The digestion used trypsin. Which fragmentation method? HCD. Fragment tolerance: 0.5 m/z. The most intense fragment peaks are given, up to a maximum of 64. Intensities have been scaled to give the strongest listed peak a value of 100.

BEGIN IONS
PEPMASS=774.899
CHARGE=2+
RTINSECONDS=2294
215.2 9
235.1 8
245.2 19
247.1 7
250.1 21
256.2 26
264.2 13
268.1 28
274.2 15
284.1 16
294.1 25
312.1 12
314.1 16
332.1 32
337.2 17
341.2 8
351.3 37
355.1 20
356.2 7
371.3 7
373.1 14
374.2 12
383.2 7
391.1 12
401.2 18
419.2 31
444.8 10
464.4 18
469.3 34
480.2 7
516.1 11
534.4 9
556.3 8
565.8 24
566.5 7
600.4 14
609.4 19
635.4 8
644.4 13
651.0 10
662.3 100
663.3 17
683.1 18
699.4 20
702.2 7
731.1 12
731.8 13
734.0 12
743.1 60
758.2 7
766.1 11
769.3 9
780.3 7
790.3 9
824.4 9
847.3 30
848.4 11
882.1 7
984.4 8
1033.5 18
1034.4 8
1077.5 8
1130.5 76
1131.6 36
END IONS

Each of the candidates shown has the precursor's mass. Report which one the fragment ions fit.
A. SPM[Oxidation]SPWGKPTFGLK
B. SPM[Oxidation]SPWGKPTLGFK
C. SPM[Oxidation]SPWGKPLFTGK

Which one? B, SPM[Oxidation]SPWGKPTLGFK. Totals of matched b and y ions: 15 for A, 17 for B and 14 for C.

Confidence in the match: very high
Identified fragments: 294.1 y2, 314.1 b3-H2O, 332.1 b3, 351.3 y3, 391.1 a4, 401.2 b4-H2O, 419.2 b4, 464.4 y4, 516.1 b5, 565.8 y10++, 609.4 y11++, 644.4 y6-H2O, 662.3 y6, 663.3 y6 isotope, 683.1 y12++, 702.2 b6, 766.1 precursor-H2O++, 790.3 y7, 847.3 y8, 848.4 y8 isotope, 984.4 b9, 1033.5 y9, 1034.4 y9 isotope, 1130.5 y10, 1131.6 y10 isotope